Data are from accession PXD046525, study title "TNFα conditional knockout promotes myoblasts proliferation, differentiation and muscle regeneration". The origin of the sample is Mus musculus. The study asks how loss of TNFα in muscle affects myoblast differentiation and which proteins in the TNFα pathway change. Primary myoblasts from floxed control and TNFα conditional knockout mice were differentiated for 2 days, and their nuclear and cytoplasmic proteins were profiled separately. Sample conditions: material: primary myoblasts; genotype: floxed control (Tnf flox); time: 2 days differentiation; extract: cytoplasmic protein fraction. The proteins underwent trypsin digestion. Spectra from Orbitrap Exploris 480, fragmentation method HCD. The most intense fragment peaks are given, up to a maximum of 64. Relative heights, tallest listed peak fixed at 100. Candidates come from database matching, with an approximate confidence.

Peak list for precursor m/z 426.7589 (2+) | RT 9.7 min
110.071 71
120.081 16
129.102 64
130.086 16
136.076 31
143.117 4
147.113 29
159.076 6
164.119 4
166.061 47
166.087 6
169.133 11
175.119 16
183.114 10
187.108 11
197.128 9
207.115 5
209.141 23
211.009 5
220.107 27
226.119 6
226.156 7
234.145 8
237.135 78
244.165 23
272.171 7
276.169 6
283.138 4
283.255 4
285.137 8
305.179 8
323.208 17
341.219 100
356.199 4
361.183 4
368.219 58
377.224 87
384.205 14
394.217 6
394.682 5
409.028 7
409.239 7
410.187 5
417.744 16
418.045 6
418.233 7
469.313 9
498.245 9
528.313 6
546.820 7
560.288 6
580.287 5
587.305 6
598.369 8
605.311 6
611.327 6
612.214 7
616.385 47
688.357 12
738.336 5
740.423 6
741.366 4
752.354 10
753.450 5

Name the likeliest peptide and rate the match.
VHFKPPK
ID confidence: confident, 99%

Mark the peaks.
147.113 (y1) | 244.165 (y2) | 341.219 (y3) | 469.313 (y4) | 616.385 (y5) | 377.224 (y6 2+) | 237.135 (b2) | 384.205 (b3) | 305.179 (b5 2+) | 129.102 (y1-H2O) | 130.086 (y1-NH3) | 226.156 (y2-H2O) | 323.208 (y3-H2O) | 209.141 (a2) | 276.169 (internal-FK) | 285.137 (internal-HF) | 110.071 (H immonium) | 120.081 (F immonium)